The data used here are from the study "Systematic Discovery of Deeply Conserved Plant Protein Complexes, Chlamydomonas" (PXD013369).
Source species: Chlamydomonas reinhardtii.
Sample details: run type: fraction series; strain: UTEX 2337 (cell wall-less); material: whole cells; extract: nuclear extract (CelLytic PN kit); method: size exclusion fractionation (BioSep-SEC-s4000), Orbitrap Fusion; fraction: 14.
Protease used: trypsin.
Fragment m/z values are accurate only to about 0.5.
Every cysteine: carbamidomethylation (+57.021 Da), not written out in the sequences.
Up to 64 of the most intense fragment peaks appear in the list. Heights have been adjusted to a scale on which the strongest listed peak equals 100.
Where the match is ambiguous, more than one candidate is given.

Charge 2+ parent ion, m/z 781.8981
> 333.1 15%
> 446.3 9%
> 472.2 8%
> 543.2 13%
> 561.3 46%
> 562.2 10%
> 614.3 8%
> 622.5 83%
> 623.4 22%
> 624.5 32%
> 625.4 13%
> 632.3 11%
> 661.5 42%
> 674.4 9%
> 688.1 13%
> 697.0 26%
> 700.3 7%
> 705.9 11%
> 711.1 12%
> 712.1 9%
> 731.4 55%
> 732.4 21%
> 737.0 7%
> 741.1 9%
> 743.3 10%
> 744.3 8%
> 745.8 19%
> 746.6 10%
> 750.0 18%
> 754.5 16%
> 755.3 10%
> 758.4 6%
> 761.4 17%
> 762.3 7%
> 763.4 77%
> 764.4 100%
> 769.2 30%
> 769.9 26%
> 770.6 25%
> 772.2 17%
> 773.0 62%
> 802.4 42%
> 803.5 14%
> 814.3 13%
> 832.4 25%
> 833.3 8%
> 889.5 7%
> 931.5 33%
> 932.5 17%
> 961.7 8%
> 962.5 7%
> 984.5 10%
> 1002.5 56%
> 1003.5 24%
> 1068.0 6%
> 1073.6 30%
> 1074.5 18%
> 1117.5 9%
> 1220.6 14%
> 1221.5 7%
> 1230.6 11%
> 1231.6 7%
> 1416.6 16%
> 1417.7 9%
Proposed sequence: GIATM[Oxidation]AAEAGIDLWK
Estimated confidence: 99%
Molecular formula: C69H111N17O22S
Calculated monoisotopic mass: 1561.7810 Da
Error: +0.4 ppm
Explained intensity: 55%
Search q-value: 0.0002
Protein: Large ribosomal subunit protein bL28c (CHLRE_06g265800v5, A8HWS8)
Protein positions: 95-109
Organism: Chlamydomonas reinhardtii
Precursor neutral mass: 1561.782 Da
Annotation: 333.1 (y2) | 446.3 (y3) | 472.2 (b5-H2O) | 543.2 (b6-H2O) | 561.3 (y4 or b6) | 614.3 (b7-H2O) | 632.3 (b7) | 661.5 (y12++) | 674.4 (y5) | 697.0 (y13++) | 731.4 (y6) | 732.4 (y6 isotope) | 743.3 (b8-H2O) | 761.4 (b8) | 762.3 (b8 isotope) | 773.0 (precursor-H2O++) | 802.4 (y7) | 803.5 (y7 isotope) | 814.3 (b9-H2O) | 832.4 (b9) | 833.3 (b9 isotope) | 889.5 (b10) | 931.5 (y8) | 932.5 (y8 isotope) | 984.5 (b11-H2O or y9-H2O) | 1002.5 (y9) | 1003.5 (y9 isotope) | 1073.6 (y10) | 1074.5 (y10 isotope) | 1117.5 (b12) | 1220.6 (y11) | 1221.5 (y11 isotope) | 1230.6 (b13) | 1231.6 (b13 isotope) | 1416.6 (b14) | 1417.7 (b14 isotope)